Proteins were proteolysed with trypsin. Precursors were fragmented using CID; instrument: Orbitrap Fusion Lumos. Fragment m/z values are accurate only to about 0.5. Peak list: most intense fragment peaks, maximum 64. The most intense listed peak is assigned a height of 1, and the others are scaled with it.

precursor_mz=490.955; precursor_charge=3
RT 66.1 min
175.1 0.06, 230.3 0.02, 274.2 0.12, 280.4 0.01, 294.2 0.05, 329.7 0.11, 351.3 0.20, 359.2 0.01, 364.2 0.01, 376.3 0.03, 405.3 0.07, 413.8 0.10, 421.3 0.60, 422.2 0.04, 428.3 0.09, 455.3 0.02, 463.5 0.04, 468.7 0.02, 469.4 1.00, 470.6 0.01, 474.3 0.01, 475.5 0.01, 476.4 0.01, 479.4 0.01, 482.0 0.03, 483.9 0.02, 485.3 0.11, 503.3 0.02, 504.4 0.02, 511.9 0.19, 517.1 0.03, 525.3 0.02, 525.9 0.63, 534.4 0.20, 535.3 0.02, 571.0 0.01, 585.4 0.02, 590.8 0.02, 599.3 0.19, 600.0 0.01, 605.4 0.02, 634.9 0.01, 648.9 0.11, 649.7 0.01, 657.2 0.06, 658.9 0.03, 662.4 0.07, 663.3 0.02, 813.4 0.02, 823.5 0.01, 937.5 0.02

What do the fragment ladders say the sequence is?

Precursor (3+) at m/z 490.955: neutral mass 1469.843 Da.

From a start of water plus a proton (19.018), the y ions read from the C-terminal end:
y1 175.1: +156.1 = R
y2 274.2: +99.1 = V
y3 421.3: +147.1 = F
y4 534.4: +113.1 = L/I
y5 662.4: +128.0 = Q
y 813.4: +151.0 = residues left unassigned
Remainder from the last y ion to MH+: 657.5 = a gap that could be A + K(+229.16), after taking off the terminal +229.16

These singly charged ions give only part of the sequence: [657.5][151.0]QLFVR. I and L are not distinguished.

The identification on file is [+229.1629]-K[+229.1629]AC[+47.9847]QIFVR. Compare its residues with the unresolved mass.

- [+229.1629]-K[+229.1629]A: calculated 657.458, observed 657.5
- C[+47.9847]: calculated 150.994, observed 151.0
The peptide's calculated mass is 1469.843 Da.

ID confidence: probable, 90%
Assigned peaks: b4^2+ (469.4) | b5^2+ (525.9) | y3 (421.3) | y4 (534.4) | b6^2+ (599.3) | y2 (274.2) | parent-H2O^3+ (485.3) | b2^2+ (329.7) | b7^2+ (648.9) | b3^2+ (405.3) | y5 (662.4) | y1 (175.1) | b1^2+ (294.2) | y3 isotope (422.2) | y4 isotope (535.3) | y6 (813.4) | b4 (937.5) | y5 isotope (663.3)